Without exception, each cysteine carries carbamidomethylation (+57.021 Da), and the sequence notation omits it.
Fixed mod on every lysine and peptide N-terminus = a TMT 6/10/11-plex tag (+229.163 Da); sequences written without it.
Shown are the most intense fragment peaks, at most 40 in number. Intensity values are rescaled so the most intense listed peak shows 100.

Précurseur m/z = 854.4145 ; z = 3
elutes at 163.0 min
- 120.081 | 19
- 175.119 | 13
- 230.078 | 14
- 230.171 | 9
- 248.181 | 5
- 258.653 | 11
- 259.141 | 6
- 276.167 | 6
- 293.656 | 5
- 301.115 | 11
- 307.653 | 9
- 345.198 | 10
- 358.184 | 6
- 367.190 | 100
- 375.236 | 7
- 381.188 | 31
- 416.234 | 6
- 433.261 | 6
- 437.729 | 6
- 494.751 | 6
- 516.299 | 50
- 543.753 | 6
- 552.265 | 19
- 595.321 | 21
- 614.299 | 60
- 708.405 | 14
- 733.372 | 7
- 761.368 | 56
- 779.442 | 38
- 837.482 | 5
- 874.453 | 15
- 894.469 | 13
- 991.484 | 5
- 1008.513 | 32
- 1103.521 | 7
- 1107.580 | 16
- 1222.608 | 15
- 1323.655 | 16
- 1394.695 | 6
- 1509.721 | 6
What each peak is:
b4-CH4SO: 614.299
b5-CH4SO: 761.368
y7: 779.442
y9: 1008.513
y5: 595.321
F immonium: 120.081
y10: 1107.580
y12: 1323.655
y11: 1222.608
b6-CH4SO: 874.453
y6: 708.405
y1: 175.119
y8: 894.469
internal NDA: 301.115
b1: 345.198
whole tag: 230.171
y3: 375.236
b8-CH4SO: 1103.521
b2: 416.234
y2: 276.167
y13: 1394.695
y2-NH3: 259.141
y14: 1509.721
y9-NH3: 991.484
Peptide candidates:
  DAM[+15.9949]DFINDATDVNDALGYVTR - probable, 90%
Calculated monoisotopic mass: 2560.1954 Da; Precursor mass error: +10.2 ppm; Share of listed intensity explained: 59%; Bonds covered: 15 of 20; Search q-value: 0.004; Protein: Collagen alpha-1(VI) chain (COL6A1, P12109); Species: Homo sapiens; Observed mass: 2560.222 Da

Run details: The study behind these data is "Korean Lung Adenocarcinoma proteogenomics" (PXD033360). The material is from Homo sapiens. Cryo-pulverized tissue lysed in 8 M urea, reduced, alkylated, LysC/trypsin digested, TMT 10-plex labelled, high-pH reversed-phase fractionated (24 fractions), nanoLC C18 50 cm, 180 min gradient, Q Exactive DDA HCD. Conditions of this sample: material: lung tissue; clinical group: never-smoker lung adenocarcinoma without EGFR or ALK alteration; extract: tryptic peptides, high-pH reversed-phase fraction, global proteome; fraction: 24. Protein cleavage by trypsin. Spectra from Q Exactive, fragmentation method HCD.